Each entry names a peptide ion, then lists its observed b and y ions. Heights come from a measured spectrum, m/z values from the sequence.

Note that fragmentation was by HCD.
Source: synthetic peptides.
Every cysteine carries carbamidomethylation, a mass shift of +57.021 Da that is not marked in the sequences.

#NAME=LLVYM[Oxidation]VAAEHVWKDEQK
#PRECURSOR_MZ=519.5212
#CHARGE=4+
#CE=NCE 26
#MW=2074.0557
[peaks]
147.1128	10% y1
227.1754	59% b2
275.1714	7% y2
326.2438	9% b3
404.2140	4% y3
423.8789	2% y10³⁺
447.5580	6% y11³⁺
466.7455	4% y7²⁺
480.5808	2% y12³⁺
489.3072	8% b4
519.2409	13% y4
519.6146	39% b13³⁺
529.5926	13% y13³⁺
535.2749	12% y8²⁺
583.9470	77% y14³⁺
599.7962	10% y9²⁺
616.9698	69% y15³⁺
635.3148	95% y10²⁺
636.3425	18% b5
647.3359	5% y5
654.6645	20% y16³⁺
670.8333	100% y11²⁺
720.3675	76% y12²⁺
735.4109	11% b6
793.8852	78% y13²⁺
833.4152	14% y6
875.4169	40% y14²⁺
924.9511	1% y15²⁺
932.4836	5% y7
1069.5425	1% y8
//

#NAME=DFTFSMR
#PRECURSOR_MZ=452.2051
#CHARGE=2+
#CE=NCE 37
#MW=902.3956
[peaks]
175.1190	54% y1
263.1026	18% b2
270.6336	1% y4²⁺
306.1594	12% y2
364.1503	2% b3
393.1915	60% y3
540.2599	68% y4
641.3076	100% y5
788.3760	1% y6
//

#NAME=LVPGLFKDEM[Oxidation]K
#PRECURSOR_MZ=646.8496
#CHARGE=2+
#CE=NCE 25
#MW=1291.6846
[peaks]
147.1128	1% y1
213.1598	4% b2
294.1482	1% y2
310.2125	1% b3
367.2340	1% b4
407.1942	1% y6²⁺
423.1908	1% y3
463.7362	1% y7²⁺
480.3181	1% b5
492.2469	1% y8²⁺
538.2177	1% y4
540.7733	100% y9²⁺
590.3076	1% y10²⁺
627.3865	1% b6
666.3127	1% y5
755.4814	1% b7
813.3811	1% y6
870.5084	1% b8
926.4652	1% y7
983.4866	1% y8
999.5510	1% b9
1080.5394	8% y9
1146.5863	1% b10
//

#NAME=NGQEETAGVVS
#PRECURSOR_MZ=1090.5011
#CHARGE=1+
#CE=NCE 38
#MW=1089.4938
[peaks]
172.0717	48% b2
205.1183	6% y2
300.1302	100% b3
429.1729	39% b4
558.2155	6% b5
659.2631	3% b6
787.3217	4% b8
//

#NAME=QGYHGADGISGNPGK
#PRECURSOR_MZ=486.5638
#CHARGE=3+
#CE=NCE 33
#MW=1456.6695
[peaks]
147.1128	15% y1
186.0873	2% b2
204.1343	10% y2
280.1454	10% y6²⁺
301.1870	62% y3
393.6619	5% b8²⁺
415.2299	10% y4
458.2302	2% y10²⁺
472.2514	22% y5
555.2703	6% y12²⁺
559.2834	100% y6
665.3127	7% y14²⁺
672.3675	6% y7
729.3890	5% y8
786.3165	17% b8
844.4159	4% y9
972.4745	3% y11
//

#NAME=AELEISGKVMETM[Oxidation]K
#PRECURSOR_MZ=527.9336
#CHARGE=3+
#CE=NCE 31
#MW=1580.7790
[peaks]
147.1128	17% y1
201.0870	75% b2
314.1711	12% b3
395.1959	12% y3
443.2137	9% b4
470.2355	10% y8²⁺
513.7515	48% y9²⁺
524.2385	5% y4
570.2936	70% y10²⁺
634.8149	59% y11²⁺
655.2789	21% y5
691.3569	100% y12²⁺
754.3474	20% y6
755.8782	17% y13²⁺
939.4638	13% y8
1026.4958	29% y9
1139.5798	9% y10
//

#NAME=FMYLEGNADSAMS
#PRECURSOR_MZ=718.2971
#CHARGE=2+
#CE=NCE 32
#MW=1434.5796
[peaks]
106.0499	20% y1
237.0903	100% y2
279.1162	98% b2
442.1795	76% b3
555.2635	29% b4
684.3062	41% b5
855.3705	24% b7
926.4077	12% b8
1041.4346	13% b9
1128.4667	19% b10
1199.5038	11% b11
//

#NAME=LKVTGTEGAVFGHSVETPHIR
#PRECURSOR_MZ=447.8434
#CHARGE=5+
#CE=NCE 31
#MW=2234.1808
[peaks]
175.1190	54% y1
213.1346	10% y3²⁺
242.1863	15% b2
261.6610	55% y4²⁺
288.2030	27% y2
312.1848	16% y5²⁺
341.2547	6% b3
359.1930	29% y9³⁺
378.2001	16% y10³⁺
425.2619	31% y3
427.2229	69% y11³⁺
442.3024	4% b4
460.2457	31% y12³⁺
469.7563	9% y8²⁺
483.9247	6% y13³⁺
499.3239	12% b5
502.9319	12% y14³⁺
522.3147	100% y4
538.2825	45% b16³⁺
538.2858	45% y9²⁺
566.7965	45% y10²⁺
600.3715	17% b6
623.3624	40% y5
632.3184	7% y18³⁺
640.3307	60% y11²⁺
649.3486	5% b13²⁺
689.8649	25% y12²⁺
729.4141	4% b7
752.4050	55% y6
753.8942	18% y14²⁺
851.4734	29% y7
857.4440	4% b17²⁺
938.5054	54% y8
1132.5858	4% y10
//